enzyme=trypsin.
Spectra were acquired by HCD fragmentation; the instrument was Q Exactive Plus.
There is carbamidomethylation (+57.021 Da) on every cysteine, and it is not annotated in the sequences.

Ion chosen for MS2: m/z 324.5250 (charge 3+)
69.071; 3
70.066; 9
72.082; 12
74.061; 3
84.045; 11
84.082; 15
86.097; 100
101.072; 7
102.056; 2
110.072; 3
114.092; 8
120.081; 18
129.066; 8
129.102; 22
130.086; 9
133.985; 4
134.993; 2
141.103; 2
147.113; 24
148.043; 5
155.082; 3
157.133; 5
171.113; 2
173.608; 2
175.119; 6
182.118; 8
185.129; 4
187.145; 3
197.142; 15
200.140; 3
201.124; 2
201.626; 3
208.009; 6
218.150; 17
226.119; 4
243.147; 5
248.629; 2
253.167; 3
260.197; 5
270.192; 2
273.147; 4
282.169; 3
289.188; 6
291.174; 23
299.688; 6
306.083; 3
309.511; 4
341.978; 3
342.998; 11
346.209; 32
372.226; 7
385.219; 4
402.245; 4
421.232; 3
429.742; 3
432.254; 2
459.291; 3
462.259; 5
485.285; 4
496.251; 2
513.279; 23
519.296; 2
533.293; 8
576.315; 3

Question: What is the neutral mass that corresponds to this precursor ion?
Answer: The value is 970.553 Da, the product of (m/z − 1.00728) and 3.

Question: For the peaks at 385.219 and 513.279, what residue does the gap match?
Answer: The residue mass of glutamine (Q) is 128.059, which matches the gap of 128.060.

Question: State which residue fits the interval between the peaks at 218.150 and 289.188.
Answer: The gap equals 71.038 and corresponds to alanine (A), which has a residue mass of 71.037.

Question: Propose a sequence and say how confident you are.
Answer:
* LRDQLGAAK	high, 99%

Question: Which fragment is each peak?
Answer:
y1: 147.113
y1^2: 74.061
y2: 218.150
y3: 289.188
y4: 346.209
y4^2: 173.608
y5: 459.291
y8^2: 429.742
b2: 270.192
b3: 385.219
b4: 513.279
y1-H2O: 129.102
y1-NH3: 130.086
y2-H2O: 200.140
y2-NH3: 201.124
y8-NH3^2: 421.232
b2-NH3: 253.167
b4-NH3: 496.251
b4-NH3^2: 248.629
a4: 485.285
internal-GA: 129.066
internal-LG: 171.113
imm Q-NH3: 84.045
imm K-NH3: 84.082
imm L/I: 86.097
imm Q: 101.072

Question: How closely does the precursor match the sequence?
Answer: The calculated m/z equals 324.5259; accordingly, the error equals -2.9 ppm.